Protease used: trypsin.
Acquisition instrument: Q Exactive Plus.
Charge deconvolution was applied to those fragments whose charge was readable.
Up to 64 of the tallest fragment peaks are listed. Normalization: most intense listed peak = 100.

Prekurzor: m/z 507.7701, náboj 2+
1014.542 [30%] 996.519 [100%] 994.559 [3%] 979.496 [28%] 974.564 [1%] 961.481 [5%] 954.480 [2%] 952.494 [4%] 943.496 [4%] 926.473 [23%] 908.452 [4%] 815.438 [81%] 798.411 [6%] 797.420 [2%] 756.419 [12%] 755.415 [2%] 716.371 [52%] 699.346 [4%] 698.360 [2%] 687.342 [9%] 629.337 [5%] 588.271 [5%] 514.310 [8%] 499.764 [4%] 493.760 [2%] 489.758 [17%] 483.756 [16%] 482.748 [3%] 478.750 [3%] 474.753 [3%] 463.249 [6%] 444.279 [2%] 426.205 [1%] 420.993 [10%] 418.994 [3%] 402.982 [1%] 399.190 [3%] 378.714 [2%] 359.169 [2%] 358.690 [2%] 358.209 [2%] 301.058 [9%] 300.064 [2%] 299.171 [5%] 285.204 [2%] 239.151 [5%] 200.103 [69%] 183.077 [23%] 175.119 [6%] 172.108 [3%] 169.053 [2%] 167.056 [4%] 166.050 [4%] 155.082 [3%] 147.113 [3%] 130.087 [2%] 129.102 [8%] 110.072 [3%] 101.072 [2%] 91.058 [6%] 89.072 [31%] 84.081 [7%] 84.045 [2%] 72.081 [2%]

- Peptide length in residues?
  Number of residues: 9.

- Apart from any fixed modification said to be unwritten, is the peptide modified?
  No reportable modification.

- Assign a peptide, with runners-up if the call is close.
  AQVSDRPNK
Conf.: 99%
Runners-up: none found

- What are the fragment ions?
  72.081 [Imm-V]; 84.045 [Imm-Q-NH3]; 84.081 [Imm-K-NH3]; 101.072 [Imm-Q]; 129.102 [y1-H2O]; 130.087 [y1-NH3]; 147.113 [y1]; 172.108 [a2]; 183.077 [b2-NH3]; 200.103 [b2]; 299.171 [b3]; 358.209 [y3]; 358.690 [y6²⁺]; 359.169 [int SDR]; 426.205 [b8-NH3²⁺]; 463.249 [y8-H2O²⁺]; 514.310 [y4]; 629.337 [y5]; 698.360 [y6-H2O]; 699.346 [y6-NH3]; 716.371 [y6]; 797.420 [y7-H2O]; 798.411 [y7-NH3]; 815.438 [y7]; 926.473 [y8-NH3]; 943.496 [y8]